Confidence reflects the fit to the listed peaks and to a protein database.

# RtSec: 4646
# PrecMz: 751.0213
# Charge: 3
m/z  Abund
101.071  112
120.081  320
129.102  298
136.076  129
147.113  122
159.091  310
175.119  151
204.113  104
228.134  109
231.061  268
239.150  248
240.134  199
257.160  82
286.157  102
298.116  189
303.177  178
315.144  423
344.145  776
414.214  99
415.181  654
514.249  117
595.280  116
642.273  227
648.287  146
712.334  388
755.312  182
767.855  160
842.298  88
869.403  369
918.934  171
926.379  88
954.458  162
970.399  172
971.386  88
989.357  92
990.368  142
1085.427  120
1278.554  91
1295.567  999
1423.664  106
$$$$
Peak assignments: 175.119 -> y1 +R; 303.177 -> y2 +Q; 595.280 -> y4 +YE; 755.312 -> y5 +C(+57.02); 970.399 -> y7 +NT; 1085.427 -> y8 +D; 1295.567 -> y10 +PL; 648.287 -> y10++; 1423.664 -> y11 +K; 712.334 -> y11++; 869.403 -> y13++ +WQ; 918.934 -> y14++ +V; 954.458 -> y15++ +A; 231.061 -> b2 +DD; 344.145 -> b3 +L; 415.181 -> b4 +A; 514.249 -> b5 +V; 767.855 -> y12-NH3++; 257.160 -> int(QK); 286.157 -> int(VW); 315.144 -> int(WQ); 414.214 -> int(VWQ); 101.071 -> immonium Q; 136.076 -> immonium Y; 159.091 -> immonium W
Candidate peptides: {"DDLAVWQKPLDNTC(+57.02)YEQR": 0.99}
Cleavages seen: 12 of 17
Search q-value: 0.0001
Organism: Marchantia polymorpha

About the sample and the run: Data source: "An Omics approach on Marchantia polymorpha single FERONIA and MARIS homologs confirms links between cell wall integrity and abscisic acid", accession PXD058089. The sample originates from Marchantia polymorpha. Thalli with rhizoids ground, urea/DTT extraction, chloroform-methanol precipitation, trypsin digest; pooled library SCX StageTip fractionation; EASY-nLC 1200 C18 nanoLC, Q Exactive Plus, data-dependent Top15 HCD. Conditions of this sample: run type: fraction series; material: thallus with rhizoids; pooled conditions: Tak-1, Tak-2, Mpfer-1, Mpmri-1; extract: strong cation exchange fractionation; fraction: SCX fraction 5. Enzyme used for proteolysis: trypsin. MS2 spectra: HCD, acquired on Q Exactive Plus.